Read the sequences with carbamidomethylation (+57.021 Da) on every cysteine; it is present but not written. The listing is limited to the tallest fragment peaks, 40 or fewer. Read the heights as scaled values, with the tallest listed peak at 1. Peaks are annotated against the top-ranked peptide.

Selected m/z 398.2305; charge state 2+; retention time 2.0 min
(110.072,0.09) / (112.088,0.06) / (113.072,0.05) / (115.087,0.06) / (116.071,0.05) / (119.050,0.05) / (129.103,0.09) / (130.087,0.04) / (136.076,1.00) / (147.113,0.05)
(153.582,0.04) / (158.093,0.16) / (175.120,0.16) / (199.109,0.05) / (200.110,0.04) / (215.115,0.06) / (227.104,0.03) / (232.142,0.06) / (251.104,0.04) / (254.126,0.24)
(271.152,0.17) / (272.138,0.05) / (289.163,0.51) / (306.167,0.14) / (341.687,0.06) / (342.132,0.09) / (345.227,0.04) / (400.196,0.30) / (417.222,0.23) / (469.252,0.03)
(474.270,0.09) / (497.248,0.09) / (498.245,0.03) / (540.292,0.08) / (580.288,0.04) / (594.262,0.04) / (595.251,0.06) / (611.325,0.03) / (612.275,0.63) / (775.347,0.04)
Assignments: 175.120 [y1]; 232.142 [y2]; 345.227 [y3]; 474.270 [y4]; 611.325 [y5]; 306.167 [y5++]; 341.687 [y6++]; 158.093 [y1-NH3]; 215.115 [y2-NH3]; 110.072 [immonium H]; 112.088 [immonium R-NH3]
Proposed peptide: IAHELGR
Posterior probability: 0.99
Molecular formula: C34H58N12O10 | Theoretical neutral mass: 794.4399 Da | Mass error: +8.2 ppm | Cleavages seen: 6 of 6 | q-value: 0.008 | From protein: DnaJ homolog subfamily C member 1 (DNAJC1, Q96KC8) | Stretches of unproven order: none

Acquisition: organism=Homo sapiens. The study sought to define the protein interaction partners of DDHD2, whose mutation causes spastic paraplegia type 54. FLAG-tagged DDHD2 was transiently expressed in 293T cells treated with oleic acid, immunoprecipitated with anti-FLAG beads, and the co-purified proteins were identified by mass spectrometry. 293T cells transfected with FLAG-DDHD2, treated 24 h with oleic acid, lysed in NP-40; anti-FLAG immunoprecipitation, FLAG peptide elution; LC-MS/MS on Orbitrap Fusion Lumos. Digestion was done with trypsin. Run on Orbitrap Fusion Lumos, fragmented with HCD.